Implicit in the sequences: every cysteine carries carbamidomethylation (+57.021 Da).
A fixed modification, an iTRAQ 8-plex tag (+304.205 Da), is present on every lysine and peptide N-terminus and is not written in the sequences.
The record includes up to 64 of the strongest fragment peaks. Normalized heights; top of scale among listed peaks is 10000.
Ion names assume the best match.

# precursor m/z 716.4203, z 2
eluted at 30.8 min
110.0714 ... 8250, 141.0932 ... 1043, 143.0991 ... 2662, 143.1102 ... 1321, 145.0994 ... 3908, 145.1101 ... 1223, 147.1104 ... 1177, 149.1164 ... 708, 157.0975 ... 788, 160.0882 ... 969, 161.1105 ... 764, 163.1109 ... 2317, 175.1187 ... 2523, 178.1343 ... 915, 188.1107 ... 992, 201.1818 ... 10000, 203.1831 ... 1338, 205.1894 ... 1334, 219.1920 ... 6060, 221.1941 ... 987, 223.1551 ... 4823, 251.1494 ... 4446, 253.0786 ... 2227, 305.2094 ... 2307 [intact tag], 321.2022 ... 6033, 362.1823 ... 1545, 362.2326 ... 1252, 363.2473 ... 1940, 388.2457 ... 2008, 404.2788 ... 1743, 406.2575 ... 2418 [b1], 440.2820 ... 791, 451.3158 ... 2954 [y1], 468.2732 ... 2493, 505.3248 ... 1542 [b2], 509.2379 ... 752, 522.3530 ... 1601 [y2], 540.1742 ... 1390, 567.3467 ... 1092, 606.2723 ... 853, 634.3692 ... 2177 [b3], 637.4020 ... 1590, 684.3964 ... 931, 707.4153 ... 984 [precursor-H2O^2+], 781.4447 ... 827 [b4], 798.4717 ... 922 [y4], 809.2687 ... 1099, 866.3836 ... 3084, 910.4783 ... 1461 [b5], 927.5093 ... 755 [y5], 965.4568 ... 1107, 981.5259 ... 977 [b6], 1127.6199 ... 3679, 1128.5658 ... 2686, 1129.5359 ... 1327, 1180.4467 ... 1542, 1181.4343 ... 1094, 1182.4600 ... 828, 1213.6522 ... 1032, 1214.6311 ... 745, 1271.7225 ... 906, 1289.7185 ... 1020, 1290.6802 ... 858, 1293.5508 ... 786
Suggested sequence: TVEFEAK
Chance of being right: 90%
Modified residues: only the fixed ones; Theoretical neutral mass: 1430.8231 Da; Intensity explained: 15%; Backbone bonds with an ion: 6 of 6; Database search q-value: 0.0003; Observed mass: 1430.826 Da; Residues whose order the peaks leave open: none

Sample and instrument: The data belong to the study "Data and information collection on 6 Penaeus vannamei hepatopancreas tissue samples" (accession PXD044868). The sample material stems from Penaeus vannamei. Recorded for this sample: material: hepatopancreas; treatment: white spot syndrome virus infection; time: 12 h post infection. The peptides result from digestion with trypsin. Mass spectrometer: Q Exactive HF.